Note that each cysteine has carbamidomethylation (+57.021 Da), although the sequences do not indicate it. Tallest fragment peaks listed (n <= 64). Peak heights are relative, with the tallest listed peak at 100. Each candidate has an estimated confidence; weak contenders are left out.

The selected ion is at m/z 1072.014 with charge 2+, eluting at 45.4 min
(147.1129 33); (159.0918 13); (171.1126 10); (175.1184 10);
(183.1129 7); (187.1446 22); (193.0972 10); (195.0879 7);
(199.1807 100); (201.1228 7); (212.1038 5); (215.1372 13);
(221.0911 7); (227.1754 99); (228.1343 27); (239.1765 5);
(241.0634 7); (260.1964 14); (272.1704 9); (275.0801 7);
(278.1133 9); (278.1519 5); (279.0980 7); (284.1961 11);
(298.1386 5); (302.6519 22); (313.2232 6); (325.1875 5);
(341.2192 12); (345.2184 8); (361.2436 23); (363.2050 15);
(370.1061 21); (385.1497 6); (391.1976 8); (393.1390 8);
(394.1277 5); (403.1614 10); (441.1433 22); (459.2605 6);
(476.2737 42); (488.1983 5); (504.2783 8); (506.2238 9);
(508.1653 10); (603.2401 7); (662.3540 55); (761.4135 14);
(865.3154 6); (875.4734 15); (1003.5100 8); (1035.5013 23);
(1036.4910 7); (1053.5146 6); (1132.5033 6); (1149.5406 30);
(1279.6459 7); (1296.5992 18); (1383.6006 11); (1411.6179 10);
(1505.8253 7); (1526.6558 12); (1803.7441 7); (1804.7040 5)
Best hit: LLLGGYDDFNCNVWDTLK
Confidence: 99%
PTMs: only the fixed ones | Molecular formula: C97H143N23O30S | Calculated monoisotopic mass: 2142.0092 Da | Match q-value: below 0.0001 | From protein: Guanine nucleotide-binding protein subunit beta (EmuJ_000200300, A0A087W0Z5) | Observed mass: 2142.013 Da | Residues whose order the peaks leave open: G4-Y6
Peak identities:
199.1807 a2
227.1754 b2
662.3540 y5
476.2737 y4
147.1129 y1
1149.5406 y9
228.1343 int(LGG)
361.2436 y3
1035.5013 y8
187.1446 int(TL-CO)
1296.5992 y10
875.4734 y7
260.1964 y2
761.4135 y6
159.0918 immonium W
215.1372 int(TL)
1526.6558 y12
341.2192 int(LLGG)
284.1961 int(LLG)
171.1126 int(LG)
1411.6179 y11
403.1614 int(WDT)
193.0972 int(GY-CO)
278.1133 int(GGY)
391.1976 int(LGGY)
393.1390 int(GGYD)
221.0911 int(GY)
279.0980 int(YD)
1803.7441 y15
275.0801 int(NC)
1132.5033 y9-NH3
385.1497 int(WDT-H2O)

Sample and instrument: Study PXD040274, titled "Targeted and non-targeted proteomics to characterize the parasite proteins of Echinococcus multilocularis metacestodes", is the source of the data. Biological source: Echinococcus multilocularis. Sample conditions: material: metacestode vesicle tissue; method: nanoLC C18, Q Exactive, data-dependent label-free. Digested with trypsin. Fragmentation technique: HCD.